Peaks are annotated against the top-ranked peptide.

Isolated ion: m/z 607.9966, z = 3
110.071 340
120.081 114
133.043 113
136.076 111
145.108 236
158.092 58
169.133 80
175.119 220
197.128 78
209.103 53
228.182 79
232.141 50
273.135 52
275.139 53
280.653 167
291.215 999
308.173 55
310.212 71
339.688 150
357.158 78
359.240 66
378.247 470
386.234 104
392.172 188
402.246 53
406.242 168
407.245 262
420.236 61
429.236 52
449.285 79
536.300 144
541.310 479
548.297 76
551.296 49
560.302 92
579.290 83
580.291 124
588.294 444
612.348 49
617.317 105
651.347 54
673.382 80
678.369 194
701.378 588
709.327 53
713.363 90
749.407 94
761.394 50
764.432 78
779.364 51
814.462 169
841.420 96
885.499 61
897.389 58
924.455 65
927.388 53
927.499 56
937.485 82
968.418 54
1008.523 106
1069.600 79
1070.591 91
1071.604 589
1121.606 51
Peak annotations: 291.22 = y1+, 378.25 = y2+, 541.31 = y3+, 678.37 = y4+, 339.69 = y4++, 749.41 = y5+, 937.49 = y7+, 1008.52 = y8+, 1121.61 = y9+, 232.14 = b1+, 392.17 = b2+, 588.29 = b4+, 701.38 = b5+, 814.46 = b6+, 885.50 = b7+, 560.30 = a4+, 673.38 = a5+, 169.13 = internal PV-CO, 197.13 = internal PV, 209.10 = internal AH, 310.21 = internal PVL, 357.16 = internal C[+57.0215]PV, 110.07 = Imm-H, 133.04 = Imm-C(cam), 136.08 = Imm-Y, 145.11 = cleaved tag
Ranked matches: {"[+144.1021]-SC[+57.0215]PVLIASTAHYSK[+144.1021]": "99%"}
Formula: C75[13C]6H132N20[15N]2O23S
Calculated monoisotopic mass: 1820.9698 Da
Precursor mass error: -1.0 ppm
Intensity explained: 59%
Species: Mus musculus
Order not fixed by the main ion series: P3-V4, S8-T9

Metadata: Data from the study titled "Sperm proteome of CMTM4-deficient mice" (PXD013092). In terms of species, the sample is from Mus musculus. Sample conditions: material: sperm; itraq mix: Cmtm4 knockout and wild type. Proteolysis was carried out with trypsin. MS used: Q Exactive.